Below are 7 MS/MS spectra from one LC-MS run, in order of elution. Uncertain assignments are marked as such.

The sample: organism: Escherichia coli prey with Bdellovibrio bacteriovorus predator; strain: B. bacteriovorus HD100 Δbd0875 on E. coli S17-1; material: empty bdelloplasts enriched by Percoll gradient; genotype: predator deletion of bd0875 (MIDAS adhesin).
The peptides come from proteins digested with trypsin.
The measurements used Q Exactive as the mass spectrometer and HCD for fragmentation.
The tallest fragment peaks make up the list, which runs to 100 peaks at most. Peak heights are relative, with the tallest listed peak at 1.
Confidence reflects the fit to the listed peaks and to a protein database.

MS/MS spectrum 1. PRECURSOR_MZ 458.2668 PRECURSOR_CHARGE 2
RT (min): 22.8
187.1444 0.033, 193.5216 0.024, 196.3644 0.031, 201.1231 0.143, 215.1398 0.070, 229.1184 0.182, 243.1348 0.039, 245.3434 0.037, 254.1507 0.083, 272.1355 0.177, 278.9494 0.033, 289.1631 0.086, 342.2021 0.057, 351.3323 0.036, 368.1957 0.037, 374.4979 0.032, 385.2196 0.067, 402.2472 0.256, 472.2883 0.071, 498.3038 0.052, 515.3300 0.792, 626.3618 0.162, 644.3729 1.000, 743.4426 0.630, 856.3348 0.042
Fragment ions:
- 289.16: y2+
- 402.25: y3+
- 515.33: y4+
- 644.37: y5+
- 743.44: y6+
- 272.14: y2-NH3+
- 385.22: y3-NH3+
- 498.30: y4-NH3+
- 626.36: y5-H2O+
- 254.15: b3-H2O+
- 201.12: internal TV
- 215.14: internal EL-CO
- 229.12: internal VE
- 243.13: internal EL
- 342.20: internal VEL
Hits:
1. ATVELLNR - 98%
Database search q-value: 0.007

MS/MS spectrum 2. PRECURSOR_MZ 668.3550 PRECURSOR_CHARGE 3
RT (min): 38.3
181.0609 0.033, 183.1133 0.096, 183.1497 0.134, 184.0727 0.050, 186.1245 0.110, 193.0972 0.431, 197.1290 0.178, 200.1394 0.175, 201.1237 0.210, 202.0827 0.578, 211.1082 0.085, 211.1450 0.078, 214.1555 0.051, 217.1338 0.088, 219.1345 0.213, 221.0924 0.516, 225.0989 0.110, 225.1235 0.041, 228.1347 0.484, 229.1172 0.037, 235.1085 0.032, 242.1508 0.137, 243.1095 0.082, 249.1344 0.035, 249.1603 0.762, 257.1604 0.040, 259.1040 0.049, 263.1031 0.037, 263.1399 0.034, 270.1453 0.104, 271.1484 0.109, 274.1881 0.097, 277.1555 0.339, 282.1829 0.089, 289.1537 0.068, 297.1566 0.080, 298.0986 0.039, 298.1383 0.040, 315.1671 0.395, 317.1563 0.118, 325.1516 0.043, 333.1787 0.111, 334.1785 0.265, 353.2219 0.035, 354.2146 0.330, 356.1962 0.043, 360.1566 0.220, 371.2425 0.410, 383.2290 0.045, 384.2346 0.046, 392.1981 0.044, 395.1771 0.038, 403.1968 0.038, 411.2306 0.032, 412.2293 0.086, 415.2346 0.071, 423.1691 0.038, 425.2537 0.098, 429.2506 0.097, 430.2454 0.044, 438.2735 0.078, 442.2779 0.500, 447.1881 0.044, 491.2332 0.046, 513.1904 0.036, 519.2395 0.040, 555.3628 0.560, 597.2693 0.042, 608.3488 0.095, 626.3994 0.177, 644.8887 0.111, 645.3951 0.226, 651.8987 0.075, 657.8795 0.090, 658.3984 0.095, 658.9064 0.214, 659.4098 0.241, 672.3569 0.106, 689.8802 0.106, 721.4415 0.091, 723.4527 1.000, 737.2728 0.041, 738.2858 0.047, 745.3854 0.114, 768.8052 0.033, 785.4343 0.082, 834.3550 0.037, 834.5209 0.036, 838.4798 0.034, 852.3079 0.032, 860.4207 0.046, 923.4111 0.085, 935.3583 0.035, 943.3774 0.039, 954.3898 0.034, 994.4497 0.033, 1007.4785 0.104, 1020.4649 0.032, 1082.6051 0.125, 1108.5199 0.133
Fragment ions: none made
Hits: no confident match
Several fragments fit a peptide of similar m/z: IYIQNVDHC[Carbamidomethyl]NTHSPFDPAIAPVR/4 at m/z 666.83, with y2+ 274.19, b2+ 277.16, y3+ 371.24, y4+ 442.28, y5+ 555.36, y6+ 626.40, y7+ 723.45, y8+ 838.48, y10+ 1082.61

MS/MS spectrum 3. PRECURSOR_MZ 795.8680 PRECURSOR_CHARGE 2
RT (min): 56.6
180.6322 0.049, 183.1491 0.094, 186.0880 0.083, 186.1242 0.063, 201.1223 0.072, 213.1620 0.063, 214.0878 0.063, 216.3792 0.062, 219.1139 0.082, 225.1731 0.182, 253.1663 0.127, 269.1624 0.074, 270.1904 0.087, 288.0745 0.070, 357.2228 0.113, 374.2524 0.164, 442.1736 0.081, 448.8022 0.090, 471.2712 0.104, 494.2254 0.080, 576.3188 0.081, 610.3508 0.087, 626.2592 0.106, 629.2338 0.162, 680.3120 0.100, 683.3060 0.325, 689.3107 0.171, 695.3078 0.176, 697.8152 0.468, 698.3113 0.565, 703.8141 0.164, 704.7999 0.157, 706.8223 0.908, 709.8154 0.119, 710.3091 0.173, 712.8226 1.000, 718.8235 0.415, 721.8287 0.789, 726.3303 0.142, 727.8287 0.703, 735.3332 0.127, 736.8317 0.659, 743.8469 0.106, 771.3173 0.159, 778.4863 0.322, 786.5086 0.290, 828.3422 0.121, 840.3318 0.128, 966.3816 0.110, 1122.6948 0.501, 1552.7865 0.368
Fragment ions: none made
Hits: no reliable match

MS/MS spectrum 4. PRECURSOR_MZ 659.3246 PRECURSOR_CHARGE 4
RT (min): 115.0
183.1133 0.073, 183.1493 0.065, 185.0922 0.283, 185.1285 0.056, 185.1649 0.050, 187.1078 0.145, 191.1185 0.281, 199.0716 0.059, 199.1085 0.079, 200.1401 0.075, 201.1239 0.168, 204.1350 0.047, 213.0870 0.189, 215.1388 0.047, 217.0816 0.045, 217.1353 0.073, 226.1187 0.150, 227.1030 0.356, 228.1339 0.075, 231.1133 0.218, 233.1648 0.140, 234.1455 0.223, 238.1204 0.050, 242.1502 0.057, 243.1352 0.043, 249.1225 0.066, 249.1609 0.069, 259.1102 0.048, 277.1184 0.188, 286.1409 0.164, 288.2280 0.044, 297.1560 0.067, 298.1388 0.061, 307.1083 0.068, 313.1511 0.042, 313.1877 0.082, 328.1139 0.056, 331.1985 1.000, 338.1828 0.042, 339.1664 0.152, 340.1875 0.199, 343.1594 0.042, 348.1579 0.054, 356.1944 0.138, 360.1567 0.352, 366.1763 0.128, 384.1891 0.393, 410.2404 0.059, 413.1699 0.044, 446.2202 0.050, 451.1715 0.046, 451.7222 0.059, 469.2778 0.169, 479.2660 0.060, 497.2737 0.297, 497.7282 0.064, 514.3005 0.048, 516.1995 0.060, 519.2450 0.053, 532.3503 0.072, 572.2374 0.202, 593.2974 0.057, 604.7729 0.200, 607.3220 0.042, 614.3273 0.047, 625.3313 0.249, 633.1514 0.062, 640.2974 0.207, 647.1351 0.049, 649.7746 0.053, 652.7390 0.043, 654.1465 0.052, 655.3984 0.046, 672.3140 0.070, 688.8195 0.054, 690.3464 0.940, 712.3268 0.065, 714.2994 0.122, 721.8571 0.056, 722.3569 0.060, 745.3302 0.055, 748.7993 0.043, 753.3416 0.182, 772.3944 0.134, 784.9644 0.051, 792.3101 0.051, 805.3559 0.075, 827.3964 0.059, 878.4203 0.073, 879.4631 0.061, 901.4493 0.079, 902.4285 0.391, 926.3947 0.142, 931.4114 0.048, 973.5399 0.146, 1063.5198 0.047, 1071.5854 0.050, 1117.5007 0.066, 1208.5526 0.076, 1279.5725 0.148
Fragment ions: none made
Hits: unknown

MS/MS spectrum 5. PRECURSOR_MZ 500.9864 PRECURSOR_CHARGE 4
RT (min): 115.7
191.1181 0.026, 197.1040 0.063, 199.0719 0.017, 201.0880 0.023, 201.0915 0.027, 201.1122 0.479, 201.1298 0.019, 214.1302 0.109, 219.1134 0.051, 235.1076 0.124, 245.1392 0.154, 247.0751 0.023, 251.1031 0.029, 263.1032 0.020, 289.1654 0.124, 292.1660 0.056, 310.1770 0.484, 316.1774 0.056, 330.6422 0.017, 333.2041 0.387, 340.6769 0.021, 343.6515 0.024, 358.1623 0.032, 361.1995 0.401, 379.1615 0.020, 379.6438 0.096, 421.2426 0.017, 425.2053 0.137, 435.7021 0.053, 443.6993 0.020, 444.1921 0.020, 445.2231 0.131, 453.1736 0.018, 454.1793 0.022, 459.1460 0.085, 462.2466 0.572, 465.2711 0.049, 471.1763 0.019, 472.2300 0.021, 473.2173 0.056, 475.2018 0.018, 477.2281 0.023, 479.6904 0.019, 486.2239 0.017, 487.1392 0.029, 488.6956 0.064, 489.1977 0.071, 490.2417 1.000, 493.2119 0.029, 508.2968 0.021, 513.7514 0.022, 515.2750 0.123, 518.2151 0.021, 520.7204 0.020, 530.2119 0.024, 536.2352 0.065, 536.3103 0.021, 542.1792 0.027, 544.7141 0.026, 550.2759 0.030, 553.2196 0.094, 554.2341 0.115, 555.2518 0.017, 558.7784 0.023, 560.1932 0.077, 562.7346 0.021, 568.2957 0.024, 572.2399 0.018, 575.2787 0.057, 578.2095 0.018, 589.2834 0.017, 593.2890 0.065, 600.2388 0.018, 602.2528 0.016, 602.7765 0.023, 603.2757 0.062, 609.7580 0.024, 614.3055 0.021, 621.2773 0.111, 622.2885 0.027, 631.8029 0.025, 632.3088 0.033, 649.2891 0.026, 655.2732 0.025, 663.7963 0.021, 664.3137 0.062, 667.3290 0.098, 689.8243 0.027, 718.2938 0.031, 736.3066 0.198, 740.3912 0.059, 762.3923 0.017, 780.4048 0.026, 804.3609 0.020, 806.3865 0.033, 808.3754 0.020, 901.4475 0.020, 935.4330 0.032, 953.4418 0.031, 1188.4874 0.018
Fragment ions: none made
Hits: not identified

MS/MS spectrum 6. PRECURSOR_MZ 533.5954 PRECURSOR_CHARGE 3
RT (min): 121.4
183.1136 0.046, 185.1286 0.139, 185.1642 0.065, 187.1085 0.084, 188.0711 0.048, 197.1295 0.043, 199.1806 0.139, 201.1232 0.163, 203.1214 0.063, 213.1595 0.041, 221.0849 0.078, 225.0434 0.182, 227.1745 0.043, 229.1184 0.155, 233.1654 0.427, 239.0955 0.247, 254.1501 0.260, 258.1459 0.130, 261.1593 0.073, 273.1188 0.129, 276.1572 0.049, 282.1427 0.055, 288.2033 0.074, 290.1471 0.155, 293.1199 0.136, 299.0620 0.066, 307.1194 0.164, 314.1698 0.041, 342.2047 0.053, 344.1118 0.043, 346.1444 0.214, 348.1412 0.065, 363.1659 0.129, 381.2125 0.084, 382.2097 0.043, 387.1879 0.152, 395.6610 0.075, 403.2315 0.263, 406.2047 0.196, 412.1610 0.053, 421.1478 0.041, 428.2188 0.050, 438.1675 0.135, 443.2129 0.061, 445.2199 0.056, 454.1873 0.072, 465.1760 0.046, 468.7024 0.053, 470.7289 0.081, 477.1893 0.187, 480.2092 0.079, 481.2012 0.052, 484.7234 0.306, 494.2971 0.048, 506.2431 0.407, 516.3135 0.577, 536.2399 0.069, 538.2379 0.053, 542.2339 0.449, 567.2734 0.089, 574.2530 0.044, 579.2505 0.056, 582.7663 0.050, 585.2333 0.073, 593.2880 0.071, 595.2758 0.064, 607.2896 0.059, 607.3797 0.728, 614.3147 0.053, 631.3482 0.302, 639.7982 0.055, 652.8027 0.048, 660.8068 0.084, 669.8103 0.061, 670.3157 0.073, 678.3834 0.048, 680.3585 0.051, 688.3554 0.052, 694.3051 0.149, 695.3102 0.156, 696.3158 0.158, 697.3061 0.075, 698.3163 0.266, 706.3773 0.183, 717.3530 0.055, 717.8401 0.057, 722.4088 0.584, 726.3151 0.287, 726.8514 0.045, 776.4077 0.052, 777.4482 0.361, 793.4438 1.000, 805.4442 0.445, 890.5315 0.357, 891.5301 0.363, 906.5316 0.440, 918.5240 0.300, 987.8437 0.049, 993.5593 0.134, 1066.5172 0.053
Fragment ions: none made
Hits: unassigned

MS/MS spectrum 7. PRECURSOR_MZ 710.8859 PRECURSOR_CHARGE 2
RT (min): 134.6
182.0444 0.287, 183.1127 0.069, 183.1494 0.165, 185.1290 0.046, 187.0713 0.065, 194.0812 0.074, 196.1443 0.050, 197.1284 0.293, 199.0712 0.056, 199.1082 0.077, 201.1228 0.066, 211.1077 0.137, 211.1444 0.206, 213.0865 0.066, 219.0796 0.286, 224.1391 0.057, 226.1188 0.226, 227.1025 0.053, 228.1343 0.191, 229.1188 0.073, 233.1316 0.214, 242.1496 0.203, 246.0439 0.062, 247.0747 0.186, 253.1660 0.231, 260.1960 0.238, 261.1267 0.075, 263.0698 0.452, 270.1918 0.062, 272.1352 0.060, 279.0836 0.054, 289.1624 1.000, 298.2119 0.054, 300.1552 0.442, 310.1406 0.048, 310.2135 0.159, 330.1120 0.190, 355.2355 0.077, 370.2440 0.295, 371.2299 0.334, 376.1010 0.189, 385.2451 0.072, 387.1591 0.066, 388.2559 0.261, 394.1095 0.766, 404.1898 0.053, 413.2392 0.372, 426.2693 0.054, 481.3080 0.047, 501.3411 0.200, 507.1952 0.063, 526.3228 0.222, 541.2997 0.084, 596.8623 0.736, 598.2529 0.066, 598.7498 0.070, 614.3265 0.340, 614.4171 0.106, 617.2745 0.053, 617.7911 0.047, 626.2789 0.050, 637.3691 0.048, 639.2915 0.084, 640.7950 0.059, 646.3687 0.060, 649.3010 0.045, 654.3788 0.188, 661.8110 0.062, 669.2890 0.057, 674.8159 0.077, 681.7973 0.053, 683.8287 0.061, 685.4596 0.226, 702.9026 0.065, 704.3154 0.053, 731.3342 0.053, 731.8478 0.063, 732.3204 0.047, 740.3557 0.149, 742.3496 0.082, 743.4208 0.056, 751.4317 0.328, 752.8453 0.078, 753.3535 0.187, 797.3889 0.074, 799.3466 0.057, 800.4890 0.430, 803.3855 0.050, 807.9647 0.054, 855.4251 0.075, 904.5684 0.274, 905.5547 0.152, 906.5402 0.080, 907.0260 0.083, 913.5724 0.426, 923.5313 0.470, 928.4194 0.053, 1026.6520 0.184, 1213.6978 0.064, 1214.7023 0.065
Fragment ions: none made
Hits: no confident match